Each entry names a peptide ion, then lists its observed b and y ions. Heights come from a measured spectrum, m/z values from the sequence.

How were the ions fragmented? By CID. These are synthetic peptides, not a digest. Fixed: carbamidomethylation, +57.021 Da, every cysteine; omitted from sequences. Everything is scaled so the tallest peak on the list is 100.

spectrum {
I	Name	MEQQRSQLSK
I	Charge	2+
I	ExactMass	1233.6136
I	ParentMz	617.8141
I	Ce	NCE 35
|Peak m/z|INTENSITY|Ion|
|-----|-----|-----|
|487.773|100|y8++|
|1001.483|89|b8+|
|888.399|42|b7+|
|234.145|41|y2+|
|1088.515|35|b9+|
|562.320|27|y5+|
|846.479|25|y7+|
|974.538|25|y8+|
|347.229|22|y3+|
|261.090|21|b2+|
|718.421|19|y6+|
|673.309|18|b5+|
|552.294|17|y9++|
|760.341|15|b6+|
|501.245|12|b8++|
|389.149|11|b3+|
|444.703|10|b7++|
|544.761|6|b9++|
|359.714|4|y6++|
|423.743|3|y7++|
|517.208|3|b4+|
|380.674|2|b6++|
|475.287|2|y4+|
|281.663|1|y5++|
|1103.580|1|y9+|
}

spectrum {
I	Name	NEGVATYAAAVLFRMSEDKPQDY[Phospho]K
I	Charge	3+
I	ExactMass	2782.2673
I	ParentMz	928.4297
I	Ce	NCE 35
|Peak m/z|INTENSITY|Ion|
|-----|-----|-----|
|1270.598|100|y22++|
|1192.553|70|y20++|
|1157.035|63|y19++|
|1024.979|27|y17++|
|1197.573|18|b22++|
|1242.087|18|y21++|
|989.461|17|y16++|
|1106.511|16|y18++|
|390.142|14|y2+|
|858.376|14|y6+|
|400.183|12|b4+|
|301.114|11|b3+|
|730.281|10|y5+|
|868.889|9|y13++|
|1076.031|7|b20++|
|738.813|6|y11++|
|806.368|6|b8+|
|812.347|6|y12++|
|841.422|6|b16++|
|905.943|6|b17++|
|953.942|6|y15++|
|471.220|5|b5+|
|973.403|5|y7+|
|595.242|4|y9++|
|797.906|4|b15++|
|877.405|4|b9+|
|1189.477|4|y9+|
|732.386|3|b14++|
|948.442|3|b10+|
|963.457|3|b18++|
|1047.510|3|b11+|
|429.691|2|y6++|
|505.169|2|y3+|
|551.726|2|y8++|
|572.267|2|b6+|
|660.763|2|y10++|
|735.331|2|b7+|
|918.424|2|y14++|
|1027.504|2|b19++|
|1102.445|2|y8+|
|1140.060|2|b21++|
|1160.595|2|b12+|
|365.644|1|y5++|
|633.228|1|y4+|
|1307.663|1|b13+|
|1320.518|1|y10+|
}

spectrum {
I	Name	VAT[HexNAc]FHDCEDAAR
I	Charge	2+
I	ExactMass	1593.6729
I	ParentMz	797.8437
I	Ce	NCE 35
|Peak m/z|INTENSITY|Ion|
|-----|-----|-----|
|836.320|100|y7+|
|973.379|95|y8+|
|317.193|89|y3+|
|721.293|63|y6+|
|561.263|59|y5+|
|1278.494|44|b9+|
|1120.448|36|y9+|
|712.791|31|y10++|
|432.220|30|y4+|
|759.367|24|b5+|
|487.193|18|y8++|
|874.394|18|b6+|
|675.269|14|b10++|
|1163.467|14|b8+|
|748.310|9|y11++|
|1420.568|8|b11+|
|246.156|6|y2+|
|475.240|5|b3+|
|582.237|3|b8++|
|639.751|3|b9++|
|710.788|2|b11++|
|1349.531|2|b10+|
|1424.575|2|y10+|
|437.701|1|b6++|
|517.716|1|b7++|
|622.308|1|b4+|
}

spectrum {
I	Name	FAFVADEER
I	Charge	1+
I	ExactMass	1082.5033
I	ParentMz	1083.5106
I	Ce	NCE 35
|Peak m/z|INTENSITY|Ion|
|-----|-----|-----|
|433.204|100|y3+|
|865.405|42|y7+|
|936.442|15|y8+|
|548.231|14|y4+|
|304.162|10|y2+|
|718.337|9|y6+|
|366.181|8|b3+|
|780.356|8|b7+|
|909.399|8|b8+|
|536.287|7|b5+|
|651.314|7|b6+|
|619.268|5|y5+|
|465.250|3|b4+|
}

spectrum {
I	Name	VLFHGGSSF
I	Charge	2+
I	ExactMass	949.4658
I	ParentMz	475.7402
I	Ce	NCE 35
|Peak m/z|INTENSITY|Ion|
|-----|-----|-----|
|738.321|100|y7+|
|785.394|59|b8+|
|166.086|40|y1+|
|213.160|26|b2+|
|698.362|21|b7+|
|253.118|19|y2+|
|454.193|17|y5+|
|393.201|11|b8++|
|851.405|11|y8+|
|497.287|8|b4+|
|611.330|8|b6+|
|426.206|7|y8++|
|591.252|7|y6+|
|340.150|3|y3+|
|554.309|3|b5+|
|349.685|2|b7++|
|360.228|2|b3+|
|369.664|2|y7++|
|277.658|1|b5++|
}

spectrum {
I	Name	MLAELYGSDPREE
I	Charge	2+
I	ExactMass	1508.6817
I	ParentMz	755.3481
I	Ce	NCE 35
|Peak m/z|INTENSITY|Ion|
|-----|-----|-----|
|530.257|100|y4+|
|980.439|64|b9+|
|789.337|60|y7+|
|952.401|57|y8+|
|721.359|37|b6+|
|732.316|23|y6+|
|1065.485|19|y9+|
|645.284|18|y5+|
|558.296|17|b5+|
|689.828|15|y12++|
|681.822|11|b12++|
|445.212|9|b4+|
|633.286|9|y11++|
|865.412|9|b8+|
|778.380|7|b7+|
|617.300|6|b11++|
|1194.527|6|y10+|
|1265.564|6|y11+|
|316.169|5|b3+|
|533.246|5|y9++|
|597.767|3|y10++|
|1233.593|3|b11+|
|245.132|2|b2+|
|277.103|1|y2+|
|1077.492|1|b10+|
}